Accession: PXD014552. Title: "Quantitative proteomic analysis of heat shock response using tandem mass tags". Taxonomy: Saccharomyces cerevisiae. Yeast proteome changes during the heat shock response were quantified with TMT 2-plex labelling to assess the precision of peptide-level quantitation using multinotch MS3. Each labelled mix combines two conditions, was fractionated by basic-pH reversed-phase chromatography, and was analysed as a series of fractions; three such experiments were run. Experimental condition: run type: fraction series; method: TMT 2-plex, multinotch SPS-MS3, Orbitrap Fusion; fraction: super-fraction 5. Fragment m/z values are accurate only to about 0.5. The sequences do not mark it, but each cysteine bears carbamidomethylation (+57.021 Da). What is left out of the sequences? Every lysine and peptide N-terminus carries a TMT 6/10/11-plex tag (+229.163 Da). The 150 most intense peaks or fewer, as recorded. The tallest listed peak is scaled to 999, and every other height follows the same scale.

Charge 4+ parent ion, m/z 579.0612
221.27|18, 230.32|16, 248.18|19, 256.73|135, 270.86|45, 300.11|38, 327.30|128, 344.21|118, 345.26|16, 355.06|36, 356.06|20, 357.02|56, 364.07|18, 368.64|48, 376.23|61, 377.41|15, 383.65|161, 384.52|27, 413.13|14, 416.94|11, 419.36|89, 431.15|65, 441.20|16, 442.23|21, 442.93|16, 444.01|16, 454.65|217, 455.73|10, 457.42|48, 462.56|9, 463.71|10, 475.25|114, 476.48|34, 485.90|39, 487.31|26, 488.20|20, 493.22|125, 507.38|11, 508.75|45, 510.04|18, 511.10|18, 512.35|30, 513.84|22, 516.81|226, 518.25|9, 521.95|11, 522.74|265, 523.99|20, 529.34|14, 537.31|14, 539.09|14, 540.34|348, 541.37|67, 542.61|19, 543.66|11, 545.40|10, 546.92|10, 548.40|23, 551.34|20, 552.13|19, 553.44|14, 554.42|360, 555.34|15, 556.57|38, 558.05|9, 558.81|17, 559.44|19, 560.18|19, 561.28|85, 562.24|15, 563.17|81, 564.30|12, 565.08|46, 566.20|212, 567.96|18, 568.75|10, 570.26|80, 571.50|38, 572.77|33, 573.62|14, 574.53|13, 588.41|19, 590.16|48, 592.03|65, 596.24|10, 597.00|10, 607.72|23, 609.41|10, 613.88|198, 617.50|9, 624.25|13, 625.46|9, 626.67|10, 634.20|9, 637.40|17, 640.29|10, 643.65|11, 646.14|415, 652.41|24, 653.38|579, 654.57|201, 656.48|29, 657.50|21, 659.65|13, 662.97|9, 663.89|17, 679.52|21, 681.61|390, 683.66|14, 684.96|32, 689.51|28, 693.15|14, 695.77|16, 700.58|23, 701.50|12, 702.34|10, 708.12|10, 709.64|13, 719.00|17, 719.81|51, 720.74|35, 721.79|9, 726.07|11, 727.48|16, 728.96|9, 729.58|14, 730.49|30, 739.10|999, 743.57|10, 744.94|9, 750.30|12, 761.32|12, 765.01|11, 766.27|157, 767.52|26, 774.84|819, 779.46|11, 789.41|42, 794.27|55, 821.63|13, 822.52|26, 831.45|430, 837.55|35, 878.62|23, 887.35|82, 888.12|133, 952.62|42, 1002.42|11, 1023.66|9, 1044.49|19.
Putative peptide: NPVILADACCSRHDVK (confidence 99%)
Modified residues: only the fixed ones | Precursor mass error: +0.9 ppm | Backbone bonds with an ion: 10 of 15 | Organism: Saccharomyces cerevisiae | Measured neutral mass: 2312.216 Da
Fragment ions: 376.23 = y1+, 475.25 = y2+, 442.23 = y5++, 646.14 = y8++, 681.61 = y9++, 454.65 = y9+++, 739.10 = y10++, 493.22 = y10+++, 774.84 = y11++, 516.81 = y11+++, 554.42 = y12+++, 887.35 = y13++, 344.21 = b1+, 540.34 = b3+, 653.38 = b4+, 327.30 = b4++, 837.55 = b6+, 419.36 = b6++, 952.62 = b7+, 613.88 = b14+++, 377.41 = y1+ iso1, 541.37 = b3+ iso1, 654.57 = b4+ iso1